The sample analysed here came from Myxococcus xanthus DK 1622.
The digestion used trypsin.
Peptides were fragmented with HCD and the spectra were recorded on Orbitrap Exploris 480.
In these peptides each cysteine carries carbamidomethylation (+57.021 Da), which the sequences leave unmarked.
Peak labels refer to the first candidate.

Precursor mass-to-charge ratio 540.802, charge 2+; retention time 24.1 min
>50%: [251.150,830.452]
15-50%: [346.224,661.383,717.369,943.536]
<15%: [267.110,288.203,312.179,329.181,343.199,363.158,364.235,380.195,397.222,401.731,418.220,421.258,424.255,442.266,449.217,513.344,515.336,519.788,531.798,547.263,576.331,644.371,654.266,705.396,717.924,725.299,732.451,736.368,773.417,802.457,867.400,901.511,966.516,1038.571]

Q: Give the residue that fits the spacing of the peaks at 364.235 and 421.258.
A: Gap: 57.023 | Match: glycine (G) | Residue mass: 57.021

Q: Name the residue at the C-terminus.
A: Arginine, R.

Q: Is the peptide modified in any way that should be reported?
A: Modifications to report: none.

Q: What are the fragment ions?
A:
| m/z | ion |
|---|---|
| 251.150 | b2 |
| 346.224 | b3-H2O |
| 364.235 | b3 |
| 418.220 | y3 |
| 421.258 | b4 |
| 531.798 | precursor-H2O++ |
| 547.263 | y4 |
| 717.369 | y6 |
| 830.452 | y7 |
| 943.536 | y8 |

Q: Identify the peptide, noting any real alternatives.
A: HLLGIEGWR - 0.99
Further peaks fit a co-eluting peptide: HELCNALGILHKEEGVALR [z=4] - b2 267.110, y2 288.203, b3 380.195, y6 644.371, b5 654.266, y7 773.417, y8 901.511, y9 1038.571